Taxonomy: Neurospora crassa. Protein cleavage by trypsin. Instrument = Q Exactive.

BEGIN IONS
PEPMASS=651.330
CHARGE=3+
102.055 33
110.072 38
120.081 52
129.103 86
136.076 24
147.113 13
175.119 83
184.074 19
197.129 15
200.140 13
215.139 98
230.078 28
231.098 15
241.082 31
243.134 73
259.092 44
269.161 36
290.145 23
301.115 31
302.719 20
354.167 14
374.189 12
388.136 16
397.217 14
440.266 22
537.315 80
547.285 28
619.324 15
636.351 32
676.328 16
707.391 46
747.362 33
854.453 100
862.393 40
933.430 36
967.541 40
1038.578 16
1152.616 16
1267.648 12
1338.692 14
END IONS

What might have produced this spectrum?
IEEELADNAIFAGEKFR
Confidence: 99%

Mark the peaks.
y7 (854.453), a2 (215.139), y1 (175.119), b2 (243.134), immonium F (120.081), y6 (707.391), int EE (259.092), y8 (967.541), immonium E (102.055), y5 (636.351), int ADN (301.115), int EE-H2O (241.082), int DN (230.078), y10 (1152.616), y9 (1038.578), int EEE (388.136), y5-NH3 (619.324), int EE-CO (231.098), y12 (1338.692), b3-H2O (354.167), y11 (1267.648)

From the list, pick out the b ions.
b2.

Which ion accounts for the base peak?
m/z 854.453: y7, the last 7 residues (FAGEKFR), charge 1+.